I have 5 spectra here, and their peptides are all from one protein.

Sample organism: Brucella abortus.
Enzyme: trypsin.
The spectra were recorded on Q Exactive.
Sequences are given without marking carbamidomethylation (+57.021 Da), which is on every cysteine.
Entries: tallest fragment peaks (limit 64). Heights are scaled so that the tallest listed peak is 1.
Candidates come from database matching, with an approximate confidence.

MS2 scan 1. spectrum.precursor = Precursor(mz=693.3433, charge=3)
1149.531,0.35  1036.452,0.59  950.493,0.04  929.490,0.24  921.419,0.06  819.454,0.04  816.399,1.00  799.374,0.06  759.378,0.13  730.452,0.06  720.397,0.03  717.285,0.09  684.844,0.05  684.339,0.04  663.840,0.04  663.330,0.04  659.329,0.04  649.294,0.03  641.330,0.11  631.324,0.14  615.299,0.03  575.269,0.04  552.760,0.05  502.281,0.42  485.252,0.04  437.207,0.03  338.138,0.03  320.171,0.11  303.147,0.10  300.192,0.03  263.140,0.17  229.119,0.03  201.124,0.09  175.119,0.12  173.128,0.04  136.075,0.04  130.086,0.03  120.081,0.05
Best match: YRPQNFDDLIGQEPMVR
How sure: secure
Fragment ions:
* 120.081 = immonium F
* 136.075 = immonium Y
* 175.119 = y(1)
* 201.124 = int DL-CO
* 229.119 = int DL
* 303.147 = b(2)-NH3
* 320.171 = b(2)
* 485.252 = y(4)-NH3
* 502.281 = y(4)
* 575.269 = b(9)(2+)
* 631.324 = y(5)
* 659.329 = b(5)
* 717.285 = int PQNFDD
* 759.378 = y(6)
* 799.374 = y(7)-NH3
* 816.399 = y(7)
* 921.419 = b(7)
* 929.490 = y(8)
* 1036.452 = b(8)
* 1149.531 = b(9)

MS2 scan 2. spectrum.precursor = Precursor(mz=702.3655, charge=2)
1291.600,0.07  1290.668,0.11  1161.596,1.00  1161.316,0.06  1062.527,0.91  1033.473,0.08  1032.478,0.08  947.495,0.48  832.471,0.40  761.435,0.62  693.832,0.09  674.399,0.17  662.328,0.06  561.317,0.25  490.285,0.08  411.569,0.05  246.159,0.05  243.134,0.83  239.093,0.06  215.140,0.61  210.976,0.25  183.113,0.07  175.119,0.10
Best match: IEVDDASLAMIAR
How sure: secure
Fragment ions:
* 175.119 = y(1)
* 215.140 = a(2)
* 243.134 = b(2)
* 246.159 = y(2)
* 490.285 = y(4)
* 561.317 = y(5)
* 674.399 = y(6)
* 761.435 = y(7)
* 832.471 = y(8)
* 947.495 = y(9)
* 1062.527 = y(10)
* 1161.596 = y(11)

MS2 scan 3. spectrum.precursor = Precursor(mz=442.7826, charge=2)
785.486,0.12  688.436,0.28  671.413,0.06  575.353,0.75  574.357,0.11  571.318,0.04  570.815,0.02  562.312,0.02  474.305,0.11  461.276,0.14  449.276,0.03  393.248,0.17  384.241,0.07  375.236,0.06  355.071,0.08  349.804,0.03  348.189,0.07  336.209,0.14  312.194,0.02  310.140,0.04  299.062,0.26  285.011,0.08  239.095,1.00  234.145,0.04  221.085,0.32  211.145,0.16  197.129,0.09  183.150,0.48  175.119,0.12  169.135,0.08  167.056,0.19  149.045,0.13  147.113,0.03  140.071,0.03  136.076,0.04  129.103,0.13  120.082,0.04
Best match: VPITVLSR
How sure: secure
Fragment ions:
* 169.135 = a(2)
* 175.119 = y(1)
* 197.129 = b(2)
* 312.194 = int PIT
* 336.209 = y(6)-NH3(2+)
* 375.236 = y(3)
* 384.241 = y(7)-H2O(2+)
* 393.248 = y(7)(2+)
* 474.305 = y(4)
* 575.353 = y(5)
* 671.413 = y(6)-NH3
* 688.436 = y(6)
* 785.486 = y(7)

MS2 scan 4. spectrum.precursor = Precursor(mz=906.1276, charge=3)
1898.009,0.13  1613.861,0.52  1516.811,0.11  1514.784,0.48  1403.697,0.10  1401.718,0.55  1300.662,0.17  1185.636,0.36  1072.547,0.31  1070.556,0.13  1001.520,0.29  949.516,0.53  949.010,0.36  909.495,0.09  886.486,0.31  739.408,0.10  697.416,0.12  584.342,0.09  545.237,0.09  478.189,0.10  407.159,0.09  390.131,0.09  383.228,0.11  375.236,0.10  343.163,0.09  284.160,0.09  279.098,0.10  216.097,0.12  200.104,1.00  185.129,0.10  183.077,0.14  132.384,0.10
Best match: AQYDVGADPSVVLTDLADFNHLVTR
How sure: secure
Fragment ions:
* 183.077 = b(2)-NH3
* 185.129 = int LA
* 200.104 = b(2)
* 279.098 = int YD
* 284.160 = int PSV
* 343.163 = int DVGA
* 375.236 = y(3)
* 383.228 = int PSVV
* 407.159 = int QYD
* 478.189 = b(4)
* 739.408 = y(6)
* 886.486 = y(7)
* 949.010 = y(17)(2+)
* 949.516 = y(17)(2+) isotope
* 1001.520 = y(8)
* 1070.556 = y(20)(2+)
* 1072.547 = y(9)
* 1185.636 = y(10)
* 1300.662 = y(11)
* 1401.718 = y(12)
* 1514.784 = y(13)
* 1613.861 = y(14)

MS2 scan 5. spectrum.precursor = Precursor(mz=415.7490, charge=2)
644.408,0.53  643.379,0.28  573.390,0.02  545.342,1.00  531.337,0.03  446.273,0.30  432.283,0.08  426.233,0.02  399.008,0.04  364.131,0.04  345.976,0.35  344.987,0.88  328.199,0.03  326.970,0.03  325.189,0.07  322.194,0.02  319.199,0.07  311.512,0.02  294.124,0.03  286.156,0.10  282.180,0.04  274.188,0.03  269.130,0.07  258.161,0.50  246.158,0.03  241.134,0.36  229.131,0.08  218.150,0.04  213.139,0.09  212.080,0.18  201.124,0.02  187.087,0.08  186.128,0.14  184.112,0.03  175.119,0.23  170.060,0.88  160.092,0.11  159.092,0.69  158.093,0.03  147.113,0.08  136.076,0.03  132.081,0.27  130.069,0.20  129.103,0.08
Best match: WVVTVAR
How sure: secure
Fragment ions:
* 158.093 = y(1)-NH3
* 159.092 = immonium W
* 175.119 = y(1)
* 201.124 = int VT
* 229.131 = y(2)-NH3
* 246.158 = y(2)
* 258.161 = a(2)
* 286.156 = b(2)
* 328.199 = y(3)-NH3
* 446.273 = y(4)
* 545.342 = y(5)
* 644.408 = y(6)

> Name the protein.
DNA polymerase III subunit gamma/tau (dnaX, Q57FY0).

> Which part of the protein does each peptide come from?
YRPQNFDDLIGQEPMVR (17-33), VPITVLSR (173-180), IEVDDASLAMIAR (207-219), AQYDVGADPSVVLTDLADFNHLVTR (281-305), WVVTVAR (524-530).

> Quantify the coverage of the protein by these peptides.
70 out of 602 residues (12%).